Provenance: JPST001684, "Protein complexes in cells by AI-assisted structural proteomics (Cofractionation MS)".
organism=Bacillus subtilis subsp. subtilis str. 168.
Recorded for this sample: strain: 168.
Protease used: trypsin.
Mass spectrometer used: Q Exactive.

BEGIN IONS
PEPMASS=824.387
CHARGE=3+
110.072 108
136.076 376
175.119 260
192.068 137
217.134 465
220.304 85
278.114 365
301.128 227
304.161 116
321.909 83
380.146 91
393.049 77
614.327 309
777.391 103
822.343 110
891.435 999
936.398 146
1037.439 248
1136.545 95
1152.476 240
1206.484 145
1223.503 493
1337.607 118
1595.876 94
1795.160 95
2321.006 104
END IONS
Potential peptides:
#1 HYTLVYNPFLADTNSSNTEER (prob. 99%)
Formula: C108H159N29O38
Theoretical neutral mass: 2470.1401 Da
Cleavages seen: 11 of 20
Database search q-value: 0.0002
Taxon: Bacillus subtilis
Neutral mass: 2470.139 Da
Residues whose order the peaks leave open: H1-Y2, T3-V5, P8-L10, S15-E19
Peak assignments: [(175.119, "y1"), (304.161, "y2"), (822.343, "y7"), (936.398, "y8"), (1037.439, "y9"), (1152.476, "y10"), (1223.503, "y11"), (301.128, "b2"), (614.327, "b5"), (777.391, "b6"), (891.435, "b7"), (1206.484, "y11-NH3"), (278.114, "internal YN"), (110.072, "imm(H)"), (136.076, "imm(Y)")]